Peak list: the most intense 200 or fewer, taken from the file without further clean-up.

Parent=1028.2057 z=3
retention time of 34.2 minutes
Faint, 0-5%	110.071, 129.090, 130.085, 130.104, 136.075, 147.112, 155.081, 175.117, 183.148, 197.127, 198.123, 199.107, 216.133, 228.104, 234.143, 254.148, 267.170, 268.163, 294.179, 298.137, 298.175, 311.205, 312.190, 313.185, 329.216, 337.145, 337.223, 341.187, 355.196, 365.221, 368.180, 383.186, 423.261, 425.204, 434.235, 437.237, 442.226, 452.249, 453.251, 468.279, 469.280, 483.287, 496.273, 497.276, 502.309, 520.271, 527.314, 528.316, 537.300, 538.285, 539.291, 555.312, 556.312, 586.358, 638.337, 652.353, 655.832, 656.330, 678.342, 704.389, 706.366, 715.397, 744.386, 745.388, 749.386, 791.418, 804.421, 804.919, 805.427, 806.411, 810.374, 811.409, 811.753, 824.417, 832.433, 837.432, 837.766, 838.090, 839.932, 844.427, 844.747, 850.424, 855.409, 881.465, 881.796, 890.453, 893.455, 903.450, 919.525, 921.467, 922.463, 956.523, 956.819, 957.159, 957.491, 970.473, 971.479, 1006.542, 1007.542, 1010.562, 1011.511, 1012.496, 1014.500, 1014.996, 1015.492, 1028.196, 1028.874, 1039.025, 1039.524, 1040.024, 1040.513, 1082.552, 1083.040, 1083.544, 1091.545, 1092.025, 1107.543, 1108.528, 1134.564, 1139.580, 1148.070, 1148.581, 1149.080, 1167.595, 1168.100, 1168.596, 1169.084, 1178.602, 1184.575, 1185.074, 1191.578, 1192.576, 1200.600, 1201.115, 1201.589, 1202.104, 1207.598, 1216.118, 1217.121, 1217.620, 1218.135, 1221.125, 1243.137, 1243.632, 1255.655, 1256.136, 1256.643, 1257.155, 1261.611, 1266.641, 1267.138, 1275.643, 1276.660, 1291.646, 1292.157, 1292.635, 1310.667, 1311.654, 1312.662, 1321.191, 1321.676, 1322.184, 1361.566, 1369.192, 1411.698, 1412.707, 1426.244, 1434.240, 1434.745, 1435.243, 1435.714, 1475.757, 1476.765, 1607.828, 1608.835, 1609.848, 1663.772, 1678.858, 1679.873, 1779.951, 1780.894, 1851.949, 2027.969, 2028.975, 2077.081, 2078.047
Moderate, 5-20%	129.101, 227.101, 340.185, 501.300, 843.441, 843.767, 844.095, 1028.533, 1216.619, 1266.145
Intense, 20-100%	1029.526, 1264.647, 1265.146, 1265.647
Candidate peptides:
  SKPELPPGLSPEATAPVTPSRPEGGEPGLSK	0.99
Molecular formula: C135H220N36O46
Monoisotopic mass: 3081.5982 Da
Share of listed intensity explained: 48%
Backbone bonds with an ion: 18 of 30
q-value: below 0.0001
Source protein: Partner of Y14 and mago (PYM1, Q9BRP8)
Position in protein: 55-85
Neutral mass: 3081.595 Da
Order not fixed by the main ion series: S1-K2, G8-L9, P11-A13, P16-V17, P19-R21, P22-E23, G24-E26, P27-L29
Fragment ions:
* 129.101 = y(1)-H2O
* 130.085 = y(1)-NH3
* 130.104 = y(1)-H2O M+1
* 147.112 = y(1)
* 155.081 = int(PG)
* 197.127 = int(PV)
* 198.123 = b(2)-H2O
* 199.107 = b(2)-NH3
* 216.133 = b(2)
* 227.101 = int(PE)
* 228.104 = int(PE) M+1
* 234.143 = y(2)
* 268.163 = int(PGL)
* 298.137 = int(PEA)
* 298.175 = int(LSP)
* 313.185 = b(3)
* 329.216 = y(3)-H2O
* 340.185 = int(PEL)
* 341.187 = int(PEL) M+1
* 355.196 = int(KPE)
* 425.204 = b(4)-NH3
* 437.237 = int(PELP)
* 442.226 = b(4)
* 452.249 = int(PPGLS)
* 453.251 = int(PPGLS) M+1
* 468.279 = int(KPEL)
* 469.280 = int(KPEL) M+1
* 483.287 = y(5)-H2O
* 501.300 = y(5)
* 527.314 = a(5)
* 528.316 = a(5) M+1
* 537.300 = b(5)-H2O
* 538.285 = b(5)-NH3
* 539.291 = b(5)-NH3 M+1
* 555.312 = b(5)
* 556.312 = b(5) M+1
* 652.353 = b(13)++
* 655.832 = y(13)++
* 656.330 = y(13)++ M+1
* 706.366 = y(14)++
* 744.386 = y(8)
* 745.388 = y(8) M+1
* 804.421 = y(16)++
* 804.919 = y(16)++ M+1
* 805.427 = y(16)++ M+2
* 839.932 = y(17)++
* 855.409 = y(9)-H2O
* 881.465 = y(18)-H2O++
* 890.453 = y(18)++
* 919.525 = b(9)
* 970.473 = y(10)
* 971.479 = y(10) M+1
* 1006.542 = b(10)
* 1007.542 = b(10) M+1
* 1028.196 = p+++
* 1039.025 = y(21)++
* 1039.524 = y(21)++ M+1
* 1040.024 = y(21)++ M+2
* 1082.552 = y(22)++
* 1167.595 = y(24)++
* 1168.100 = y(24)++ M+1
* 1168.596 = y(24)++ M+2
* 1207.598 = y(25)-NH3++
* 1216.118 = y(25)++
* 1216.619 = y(25)++ M+1
* 1217.121 = y(25)++ M+2
* 1217.620 = y(25)++ M+3
* 1255.655 = y(26)-H2O++
* 1256.136 = y(26)-NH3++
* 1256.643 = y(26)-NH3++ M+1
* 1257.155 = y(26)-NH3++ M+2
* 1264.647 = y(26)++
* 1265.146 = y(26)++ M+1
* 1265.647 = y(26)++ M+2
* 1266.145 = y(26)++ M+3
* 1291.646 = b(26)++
* 1292.157 = b(26)++ M+1
* 1292.635 = y(13)-H2O
* 1310.667 = y(13)
* 1321.191 = y(27)++
* 1411.698 = y(14)
* 1412.707 = y(14) M+1
* 1434.240 = y(29)++
* 1434.745 = y(29)++ M+1
* 1435.243 = y(29)++ M+2
* 1475.757 = b(15)
* 1476.765 = b(15) M+1
* 1607.828 = y(16)
* 1608.835 = y(16) M+1
* 1609.848 = y(16) M+2
* 1678.858 = y(17)
* 1679.873 = y(17) M+1
* 1851.949 = b(19)-H2O
* 2077.081 = y(21)

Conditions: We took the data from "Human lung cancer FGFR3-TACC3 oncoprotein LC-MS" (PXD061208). Sampled organism(s): Homo sapiens. The sample: strain: A549; material: cell lysate immunoprecipitate; extract: anti-FLAG immunoprecipitation. Peptides were generated by digestion with trypsin. The mass spectrometer used was Orbitrap Exploris 480, with HCD as the fragmentation method.